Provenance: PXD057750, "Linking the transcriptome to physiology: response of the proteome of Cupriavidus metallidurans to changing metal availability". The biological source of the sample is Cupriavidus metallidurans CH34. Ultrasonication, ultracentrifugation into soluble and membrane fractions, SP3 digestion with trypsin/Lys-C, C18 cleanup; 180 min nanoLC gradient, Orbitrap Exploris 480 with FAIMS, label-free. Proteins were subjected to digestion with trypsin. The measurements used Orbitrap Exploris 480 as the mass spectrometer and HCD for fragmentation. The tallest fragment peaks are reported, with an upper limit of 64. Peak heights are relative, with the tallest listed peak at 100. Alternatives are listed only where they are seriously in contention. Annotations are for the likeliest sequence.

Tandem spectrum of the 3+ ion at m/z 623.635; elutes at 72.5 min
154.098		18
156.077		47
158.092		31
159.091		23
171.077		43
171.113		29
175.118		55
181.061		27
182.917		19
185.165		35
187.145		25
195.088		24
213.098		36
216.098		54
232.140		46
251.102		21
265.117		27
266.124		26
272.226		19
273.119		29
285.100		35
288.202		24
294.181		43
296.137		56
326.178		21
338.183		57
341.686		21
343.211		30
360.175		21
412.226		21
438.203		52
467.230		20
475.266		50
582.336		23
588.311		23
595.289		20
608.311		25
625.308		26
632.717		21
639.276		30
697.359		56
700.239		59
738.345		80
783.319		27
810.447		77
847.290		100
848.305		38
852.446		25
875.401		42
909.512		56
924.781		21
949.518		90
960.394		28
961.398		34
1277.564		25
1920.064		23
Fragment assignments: y3 +HQK (412.226), y5 +GI (582.336), y6 +D (697.359), y7 +L (810.447), y8 +V (909.512), b2 +M(+15.99)H (285.100), b7 (700.239), b8 +F (847.290), b9 +I (960.394), internal HGA (266.124), b9+i (961.398)
Proposed peptide: M(+15.99)HGAGN(+0.98)DFIVLDGIHQK (likely, 80%); MH(+15.99)GAGN(+0.98)DFIVLDGIHQK (unlikely, 15%)
From protein: Diaminopimelate epimerase (dapF, Q1LS37)
Location: 8-24
Organism: Cupriavidus metallidurans
Precursor neutral mass: 1867.883 Da